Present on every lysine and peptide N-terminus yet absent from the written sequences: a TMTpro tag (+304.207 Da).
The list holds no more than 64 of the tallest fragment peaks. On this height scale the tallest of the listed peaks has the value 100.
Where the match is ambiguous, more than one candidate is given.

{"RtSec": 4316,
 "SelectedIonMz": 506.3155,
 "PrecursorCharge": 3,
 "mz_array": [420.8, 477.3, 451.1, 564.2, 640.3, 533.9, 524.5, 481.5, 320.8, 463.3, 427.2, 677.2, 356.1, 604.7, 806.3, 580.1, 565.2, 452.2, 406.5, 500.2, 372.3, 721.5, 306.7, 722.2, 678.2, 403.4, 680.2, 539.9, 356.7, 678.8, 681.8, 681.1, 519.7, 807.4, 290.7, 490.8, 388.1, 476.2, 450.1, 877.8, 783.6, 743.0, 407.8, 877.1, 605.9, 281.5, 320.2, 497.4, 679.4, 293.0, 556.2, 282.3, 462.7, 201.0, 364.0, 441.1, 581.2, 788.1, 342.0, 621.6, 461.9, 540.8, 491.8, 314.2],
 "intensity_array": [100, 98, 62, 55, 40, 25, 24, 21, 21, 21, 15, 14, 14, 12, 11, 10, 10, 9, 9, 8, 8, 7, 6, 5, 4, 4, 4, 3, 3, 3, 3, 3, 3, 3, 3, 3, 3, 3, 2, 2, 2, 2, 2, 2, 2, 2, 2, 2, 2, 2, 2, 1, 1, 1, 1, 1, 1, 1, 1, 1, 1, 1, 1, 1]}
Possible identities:
#1 TPHAEILK | 99%
Elemental formula: C57[13C]14H119N13[15N]4O18
Calculated monoisotopic mass: 1515.9270 Da
Matched intensity: 68%
Bonds covered: 5 of 7
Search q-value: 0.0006
Order not fixed by the main ion series: T1-H3
Labelled peaks:
y1: 451.1
y2: 564.2
y3: 677.2
y4: 806.3
b3: 640.3
b3++: 320.8
b4++: 356.1
b5++: 420.8
b6++: 477.3
b7++: 533.9
precursor-H2O+++: 500.2
y1 isotope: 452.2
y2 isotope: 565.2
y3 isotope: 678.2
y4 isotope: 807.4

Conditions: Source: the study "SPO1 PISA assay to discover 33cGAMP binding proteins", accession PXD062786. Sample source (organism): Bacillus phage SPO1. Experimental condition: material: phage-infected cell lysate; extract: soluble protein after heat treatment (PISA); multiplexed conditions: buffer control, 3′3′-cGAMP 200 µM, 3′3′-cGG 200 µM; heat gradient 48–58 °C. Digestion: trypsin. Fragment spectra were generated by CID and measured on Orbitrap Eclipse. Fragment tolerance: 0.5 m/z.